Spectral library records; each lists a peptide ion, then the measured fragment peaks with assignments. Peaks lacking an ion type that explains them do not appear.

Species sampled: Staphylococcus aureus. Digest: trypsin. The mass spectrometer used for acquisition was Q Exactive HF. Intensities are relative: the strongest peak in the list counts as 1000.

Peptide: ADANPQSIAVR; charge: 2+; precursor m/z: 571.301
• mz:86.097 RelativeIntensity:500 ion:imm. L/I
• mz:158.093 RelativeIntensity:106 ion:y1-NH3
• mz:159.077 RelativeIntensity:197 ion:a2
• mz:175.119 RelativeIntensity:375 ion:y1
• mz:187.072 RelativeIntensity:442 ion:b2
• mz:258.109 RelativeIntensity:144 ion:b3
• mz:313.151 RelativeIntensity:73 ion:int(PQS)
• mz:345.225 RelativeIntensity:181 ion:y3
• mz:377.216 RelativeIntensity:61 ion:y7-NH3²⁺
• mz:385.730 RelativeIntensity:141 ion:y7²⁺
• mz:458.308 RelativeIntensity:92 ion:y4
• mz:545.341 RelativeIntensity:369 ion:y5
• mz:656.374 RelativeIntensity:77 ion:y6-NH3
• mz:673.399 RelativeIntensity:185 ion:y6
• mz:752.436 RelativeIntensity:67 ion:y7-H2O
• mz:770.452 RelativeIntensity:1000 ion:y7
• mz:884.495 RelativeIntensity:73 ion:y8
Confidence in the match: 0.99

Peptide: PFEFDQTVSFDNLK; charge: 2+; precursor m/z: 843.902
• mz:120.081 RelativeIntensity:541 ion:imm. F
• mz:129.103 RelativeIntensity:559 ion:y1-H2O
• mz:130.087 RelativeIntensity:273 ion:y1-NH3
• mz:147.113 RelativeIntensity:397 ion:y1
• mz:217.134 RelativeIntensity:1000 ion:a2
• mz:245.129 RelativeIntensity:632 ion:b2
• mz:260.198 RelativeIntensity:154 ion:y2
• mz:374.171 RelativeIntensity:436 ion:b3
• mz:374.241 RelativeIntensity:168 ion:y3
• mz:489.267 RelativeIntensity:228 ion:y4
• mz:521.240 RelativeIntensity:93 ion:b4
• mz:636.333 RelativeIntensity:127 ion:y5
• mz:723.368 RelativeIntensity:323 ion:y6
• mz:822.434 RelativeIntensity:147 ion:y7
• mz:923.484 RelativeIntensity:139 ion:y8
• mz:1034.523 RelativeIntensity:101 ion:y9-NH3
Confidence in the match: 0.99